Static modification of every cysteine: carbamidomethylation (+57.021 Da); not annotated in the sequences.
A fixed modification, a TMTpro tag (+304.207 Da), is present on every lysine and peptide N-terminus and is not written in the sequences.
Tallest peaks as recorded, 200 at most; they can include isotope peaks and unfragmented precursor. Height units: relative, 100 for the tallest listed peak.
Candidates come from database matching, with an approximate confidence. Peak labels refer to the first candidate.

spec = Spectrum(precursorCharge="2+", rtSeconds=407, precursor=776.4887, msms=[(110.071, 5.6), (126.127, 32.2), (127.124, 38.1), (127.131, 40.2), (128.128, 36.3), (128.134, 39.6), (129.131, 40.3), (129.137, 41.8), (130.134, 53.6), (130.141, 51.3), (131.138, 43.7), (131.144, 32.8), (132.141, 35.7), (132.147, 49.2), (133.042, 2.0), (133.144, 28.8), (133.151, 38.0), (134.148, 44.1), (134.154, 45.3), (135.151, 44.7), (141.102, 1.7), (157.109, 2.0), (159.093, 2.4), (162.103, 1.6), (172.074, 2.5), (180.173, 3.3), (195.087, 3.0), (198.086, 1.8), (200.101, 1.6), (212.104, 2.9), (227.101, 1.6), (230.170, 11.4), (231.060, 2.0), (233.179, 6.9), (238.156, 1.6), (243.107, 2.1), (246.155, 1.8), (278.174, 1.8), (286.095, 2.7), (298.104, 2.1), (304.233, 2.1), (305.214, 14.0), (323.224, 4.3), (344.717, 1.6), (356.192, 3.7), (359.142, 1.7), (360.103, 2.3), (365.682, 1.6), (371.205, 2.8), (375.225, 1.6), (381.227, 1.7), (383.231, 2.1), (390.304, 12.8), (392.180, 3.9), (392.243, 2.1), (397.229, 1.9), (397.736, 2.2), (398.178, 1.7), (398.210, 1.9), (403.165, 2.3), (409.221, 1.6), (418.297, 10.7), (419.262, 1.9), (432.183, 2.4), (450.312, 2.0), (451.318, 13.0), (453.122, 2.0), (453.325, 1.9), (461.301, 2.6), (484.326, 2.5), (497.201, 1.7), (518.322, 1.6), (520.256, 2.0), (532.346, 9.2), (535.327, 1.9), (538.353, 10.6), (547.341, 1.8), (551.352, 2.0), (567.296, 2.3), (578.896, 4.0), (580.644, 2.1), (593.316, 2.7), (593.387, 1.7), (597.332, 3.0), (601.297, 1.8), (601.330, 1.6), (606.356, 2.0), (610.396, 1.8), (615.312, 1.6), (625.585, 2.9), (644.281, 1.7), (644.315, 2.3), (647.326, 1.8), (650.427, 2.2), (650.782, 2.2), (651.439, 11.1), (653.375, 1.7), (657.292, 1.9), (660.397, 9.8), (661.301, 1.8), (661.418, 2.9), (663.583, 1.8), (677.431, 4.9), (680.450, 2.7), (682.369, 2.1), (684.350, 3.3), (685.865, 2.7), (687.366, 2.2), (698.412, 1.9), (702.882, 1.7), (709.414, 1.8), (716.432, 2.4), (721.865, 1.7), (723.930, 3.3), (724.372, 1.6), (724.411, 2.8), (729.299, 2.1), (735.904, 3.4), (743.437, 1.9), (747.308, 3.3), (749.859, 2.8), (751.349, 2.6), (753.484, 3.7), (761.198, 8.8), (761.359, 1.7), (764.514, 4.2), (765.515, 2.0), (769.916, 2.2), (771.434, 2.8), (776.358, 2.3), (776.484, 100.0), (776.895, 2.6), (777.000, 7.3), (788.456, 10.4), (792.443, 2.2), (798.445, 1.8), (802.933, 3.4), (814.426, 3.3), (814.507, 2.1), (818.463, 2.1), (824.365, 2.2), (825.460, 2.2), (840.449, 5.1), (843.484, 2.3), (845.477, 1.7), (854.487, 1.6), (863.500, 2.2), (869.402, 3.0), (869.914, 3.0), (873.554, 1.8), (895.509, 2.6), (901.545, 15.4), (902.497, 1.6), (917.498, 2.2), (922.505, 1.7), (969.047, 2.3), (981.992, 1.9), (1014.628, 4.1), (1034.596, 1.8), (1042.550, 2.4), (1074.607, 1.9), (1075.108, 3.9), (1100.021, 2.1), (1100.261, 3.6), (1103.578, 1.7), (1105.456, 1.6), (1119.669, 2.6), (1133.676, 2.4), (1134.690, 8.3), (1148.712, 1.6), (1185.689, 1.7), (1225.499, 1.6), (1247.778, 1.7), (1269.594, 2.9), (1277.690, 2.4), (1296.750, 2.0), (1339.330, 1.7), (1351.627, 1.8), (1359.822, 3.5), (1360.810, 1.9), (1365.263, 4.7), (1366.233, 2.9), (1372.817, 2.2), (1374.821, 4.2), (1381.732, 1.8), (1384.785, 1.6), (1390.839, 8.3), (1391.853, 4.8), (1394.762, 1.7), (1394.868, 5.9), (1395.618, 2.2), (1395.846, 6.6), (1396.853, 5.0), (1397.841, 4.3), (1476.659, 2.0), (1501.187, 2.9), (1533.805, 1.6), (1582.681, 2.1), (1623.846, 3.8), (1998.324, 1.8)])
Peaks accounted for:
451.318 y1 +K
538.353 y2 +S
651.439 y3 +L
764.514 y4 +L
1134.690 y7 +NQQ
418.297 b1 +L
532.346 b2 +N
660.397 b3 +Q
788.456 b4 +Q
901.545 b5 +L
1014.628 b6 +L
771.434 b4-NH3
390.304 a1
873.554 a5
305.214 whole tag
126.127 reporter ion
127.124 reporter ion
127.131 reporter ion
128.128 reporter ion
128.134 reporter ion
129.131 reporter ion
129.137 reporter ion
130.134 reporter ion
130.141 reporter ion
131.138 reporter ion
131.144 reporter ion
132.141 reporter ion
132.147 reporter ion
133.144 reporter ion
133.151 reporter ion
134.148 reporter ion
134.154 reporter ion
135.151 reporter ion
765.515 y4 M+1
What it could be:
1) LNQQLLSK	0.99
Modified residues: only the fixed ones
Elemental formula: C57[13C]14H124N14[15N]4O19
Monoisotopic mass: 1550.9641 Da
Precursor error: -0.8 ppm
Protein match: Golgin subfamily B member 1 (GOLGB1, Q14789)

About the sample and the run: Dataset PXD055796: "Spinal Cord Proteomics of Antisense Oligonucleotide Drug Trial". Organism of origin: Homo sapiens. Sample conditions: run type: fraction series; material: spinal cord tissue; extract: high-pH reversed-phase peptide fraction; fraction: 23. The proteins were cleaved with trypsin. Mass spectrometer Orbitrap Astral, fragmentation HCD.